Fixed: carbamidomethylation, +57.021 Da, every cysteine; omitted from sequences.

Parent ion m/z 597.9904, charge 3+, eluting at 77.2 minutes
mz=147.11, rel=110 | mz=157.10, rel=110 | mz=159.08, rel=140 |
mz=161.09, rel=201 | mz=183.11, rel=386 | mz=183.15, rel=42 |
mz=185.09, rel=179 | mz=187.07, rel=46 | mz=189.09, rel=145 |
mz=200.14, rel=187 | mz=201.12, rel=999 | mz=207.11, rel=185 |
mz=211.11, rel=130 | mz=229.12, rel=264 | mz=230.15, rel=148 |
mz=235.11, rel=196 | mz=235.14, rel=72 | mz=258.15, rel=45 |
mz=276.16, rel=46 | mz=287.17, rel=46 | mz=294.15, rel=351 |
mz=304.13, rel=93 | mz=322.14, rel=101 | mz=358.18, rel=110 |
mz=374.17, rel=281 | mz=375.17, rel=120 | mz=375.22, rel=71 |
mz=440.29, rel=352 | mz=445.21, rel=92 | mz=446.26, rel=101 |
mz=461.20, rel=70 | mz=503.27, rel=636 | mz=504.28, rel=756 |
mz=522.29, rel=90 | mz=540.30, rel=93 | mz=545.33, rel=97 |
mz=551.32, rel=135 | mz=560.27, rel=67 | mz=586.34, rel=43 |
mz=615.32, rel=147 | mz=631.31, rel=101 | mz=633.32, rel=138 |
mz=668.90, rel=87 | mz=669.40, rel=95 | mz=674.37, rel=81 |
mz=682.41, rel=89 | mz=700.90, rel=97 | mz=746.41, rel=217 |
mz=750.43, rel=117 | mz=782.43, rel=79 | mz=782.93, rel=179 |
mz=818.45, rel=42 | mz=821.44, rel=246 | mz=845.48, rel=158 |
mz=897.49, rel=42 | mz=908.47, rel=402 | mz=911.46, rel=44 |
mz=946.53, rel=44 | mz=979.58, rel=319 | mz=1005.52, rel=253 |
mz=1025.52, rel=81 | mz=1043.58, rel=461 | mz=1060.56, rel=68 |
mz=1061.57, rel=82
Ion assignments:
y1 +K 147.11
y2 +M[+15.9949] 294.15
y4 +PI 504.28
y5 +E 633.32
y6 +L 746.41
y7 +V 845.48
y8 +T 946.53
y9 +P 1043.58
y9 2+ 522.29
y10 2+ +K 586.34
y13 2+ +ASA 700.90
y14 2+ +Y 782.43
b2 +EV 229.12
y2-CH4SO 230.15
y4-CH4SO 440.29
y5-H2O 615.32
y6-CH4SO 682.41
y9-CH4SO 979.58
b2-H2O 211.11
b3-H2O 374.17
b4-H2O 445.21
a2 201.12
internal AS 159.08
internal AK 200.14
internal YA-CO 207.11
internal YA 235.11
internal SAK 287.17
internal YAS-H2O 304.13
internal YAS 322.14
internal PIM[+15.9949] 358.18
internal PTVLE 540.30
Peptide call: EVYASAKPTVLEPIM[+15.9949]K
Probability correct: 60%
Could also be: EVYSAAKPTVLEPIM[+15.9949]K (40%)
Different peptides fit this precursor.

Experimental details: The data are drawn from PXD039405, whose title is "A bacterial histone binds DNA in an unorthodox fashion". Sample conditions: organism: Bdellovibrio bacteriovorus; material: cells; extract: whole cell extract; method: Q Exactive, HCD, 120 min gradient. The digest was prepared with trypsin. MS/MS fragmentation: HCD.